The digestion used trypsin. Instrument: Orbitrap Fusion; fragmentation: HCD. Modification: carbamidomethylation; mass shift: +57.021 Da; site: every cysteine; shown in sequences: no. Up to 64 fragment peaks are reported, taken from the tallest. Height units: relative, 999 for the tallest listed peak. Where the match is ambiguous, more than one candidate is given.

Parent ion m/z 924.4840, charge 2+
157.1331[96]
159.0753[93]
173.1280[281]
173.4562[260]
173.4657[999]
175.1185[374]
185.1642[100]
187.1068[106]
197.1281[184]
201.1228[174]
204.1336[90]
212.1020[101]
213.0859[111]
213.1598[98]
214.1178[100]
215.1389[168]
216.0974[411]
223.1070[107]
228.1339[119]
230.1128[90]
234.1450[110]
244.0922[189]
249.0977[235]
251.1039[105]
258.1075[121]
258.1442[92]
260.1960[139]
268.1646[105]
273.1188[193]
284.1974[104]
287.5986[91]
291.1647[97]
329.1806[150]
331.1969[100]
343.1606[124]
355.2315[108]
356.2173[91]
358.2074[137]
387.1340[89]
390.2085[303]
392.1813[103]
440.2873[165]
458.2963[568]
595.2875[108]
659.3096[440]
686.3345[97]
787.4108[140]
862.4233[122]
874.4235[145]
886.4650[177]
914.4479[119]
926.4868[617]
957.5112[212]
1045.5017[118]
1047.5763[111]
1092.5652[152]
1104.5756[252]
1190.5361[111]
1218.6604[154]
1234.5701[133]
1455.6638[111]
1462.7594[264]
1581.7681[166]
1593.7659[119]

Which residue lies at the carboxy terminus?
Arginine, symbol R.

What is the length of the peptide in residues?
It has 19 residues.

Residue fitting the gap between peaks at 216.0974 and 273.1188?
Here the gap is 57.0214, a match for glycine (G) with its residue mass of 57.0215.

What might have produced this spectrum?
NTGIGSTIFAVKPGDGSAR (confidence 0.99)

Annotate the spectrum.
175.1185 y1; 216.0974 b2; 228.1339 internal GIG; 258.1442 internal IGS; 273.1188 b3; 329.1806 internal TGIG; 390.2085 y4; 659.3096 y7; 787.4108 y8; 874.4235 b9-NH3; 886.4650 y9; 957.5112 y10; 1104.5756 y11; 1462.7594 y15

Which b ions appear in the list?
b2 and b3.